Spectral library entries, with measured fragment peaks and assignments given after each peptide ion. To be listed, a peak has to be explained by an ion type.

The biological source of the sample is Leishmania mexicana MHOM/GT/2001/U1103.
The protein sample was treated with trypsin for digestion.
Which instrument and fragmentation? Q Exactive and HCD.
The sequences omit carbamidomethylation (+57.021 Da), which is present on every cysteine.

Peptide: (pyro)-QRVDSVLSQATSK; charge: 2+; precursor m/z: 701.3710
216.10 : 128 [int. SQ] / 234.14 : 794 [y2] / 268.14 : 287 [b2] / 335.19 : 512 [y3] / 391.21 : 100 [b7 2+]
406.23 : 318 [y4] / 434.73 : 119 [b8 2+] / 482.24 : 645 [b4] / 569.27 : 344 [b5] / 621.32 : 170 [y6]
640.34 : 350 [a6] / 668.34 : 999 [b6] / 734.40 : 124 [y7] / 753.43 : 324 [a7] / 781.42 : 887 [b7]
850.45 : 309 [b8-H2O] / 868.45 : 425 [b8] / 996.51 : 795 [b9] / 1039.56 : 376 [a10] / 1067.56 : 558 [b10]
1150.58 : 154 [b11-H2O] / 1255.63 : 117 [b12]
Match confidence: very high, 99%